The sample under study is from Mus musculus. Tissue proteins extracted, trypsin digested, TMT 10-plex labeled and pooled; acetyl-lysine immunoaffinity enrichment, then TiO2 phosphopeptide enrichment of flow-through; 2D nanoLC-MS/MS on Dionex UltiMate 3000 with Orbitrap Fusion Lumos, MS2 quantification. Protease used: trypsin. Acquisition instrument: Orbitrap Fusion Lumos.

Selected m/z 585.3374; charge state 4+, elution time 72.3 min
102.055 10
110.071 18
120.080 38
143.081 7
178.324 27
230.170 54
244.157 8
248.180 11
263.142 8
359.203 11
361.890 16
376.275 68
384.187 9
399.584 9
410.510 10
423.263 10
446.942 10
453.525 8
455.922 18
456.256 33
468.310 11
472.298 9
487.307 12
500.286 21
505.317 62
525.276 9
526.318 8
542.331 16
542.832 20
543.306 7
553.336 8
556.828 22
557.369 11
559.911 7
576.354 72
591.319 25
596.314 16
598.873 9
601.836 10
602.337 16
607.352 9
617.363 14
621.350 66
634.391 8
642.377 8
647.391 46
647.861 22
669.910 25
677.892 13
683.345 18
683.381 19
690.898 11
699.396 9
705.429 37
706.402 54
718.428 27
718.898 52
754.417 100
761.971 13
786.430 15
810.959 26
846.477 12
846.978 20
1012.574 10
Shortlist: {"[+229.1629]-VQS[+79.9663]AEK[+229.1629]LAAALAAAEK[+229.1629]": 0.99}
PTMs: a TMT 6/10/11-plex tag on the N-terminus, phosphorylation on S3, a TMT 6/10/11-plex tag on K6 and a TMT 6/10/11-plex tag on K16
Matched intensity: 56%
From protein: Microtubule-associated serine/threonine-protein kinase 2 (Mast2, Q60592)
Taxon: Mus musculus
Precursor neutral mass: 2337.320 Da
Order not shown by the fragments: V1-K6
Fragment matches: y1 = 376.28, y2 = 505.32, y3 = 576.35, y4 = 647.39, y5 = 718.43, b6^2+ = 591.32, b7^2+ = 647.86, b8^2+ = 683.38, b9^2+ = 718.90, b10^2+ = 754.42, b11^2+ = 810.96, b12^2+ = 846.48, y2-H2O = 487.31, y2-H2O^2+ = 244.16, b3-H3PO4 = 526.32, b6-H3PO4^2+ = 542.33, b7-H3PO4^2+ = 598.87, b8-H3PO4^2+ = 634.39, b9-H3PO4^2+ = 669.91, b10-H3PO4^2+ = 705.43, b11-H3PO4^2+ = 761.97, internal-AA = 143.08, imm E = 102.06, tag ion = 230.17, b6-H3PO4^2+ isotope = 542.83, b12^2+ isotope = 846.98